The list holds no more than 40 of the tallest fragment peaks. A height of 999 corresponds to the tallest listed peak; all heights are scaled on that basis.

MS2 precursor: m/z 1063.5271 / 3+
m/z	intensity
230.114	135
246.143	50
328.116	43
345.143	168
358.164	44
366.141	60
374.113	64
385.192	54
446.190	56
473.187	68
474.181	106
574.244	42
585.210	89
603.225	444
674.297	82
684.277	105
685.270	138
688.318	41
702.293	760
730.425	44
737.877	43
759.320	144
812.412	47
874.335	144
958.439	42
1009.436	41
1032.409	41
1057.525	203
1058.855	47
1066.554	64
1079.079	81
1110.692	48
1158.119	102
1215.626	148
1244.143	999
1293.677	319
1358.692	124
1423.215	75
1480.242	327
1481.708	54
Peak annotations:
230.114	b2
328.116	b3-NH3
345.143	b3
446.190	a4
473.187	int. DEEV
474.181	b4
585.210	b5-H2O
603.225	b5
674.297	a6
684.277	b6-H2O
685.270	b6-NH3
702.293	b6
759.320	b7
874.335	b8
1032.409	b10
1057.525	prec-H2O³⁺
1079.079	y20²⁺
1158.119	y22²⁺
1215.626	y23²⁺
1244.143	y24²⁺
1293.677	y25²⁺
1480.242	y28²⁺
Putative peptide: TQDEEVGDGTTSVIVLAGEMLHVAEAFLEK
Estimated confidence: 0.90
Error: -0.0 ppm
Backbone bonds with an ion: 8 of 29
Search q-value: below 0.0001

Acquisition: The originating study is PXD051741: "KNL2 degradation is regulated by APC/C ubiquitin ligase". The sample originates from Arabidopsis thaliana. Conditions of this sample: extract: IgG bead affinity purification, in-gel tryptic digest. The proteins had been digested by trypsin. The experiment used maXis as its mass spectrometer.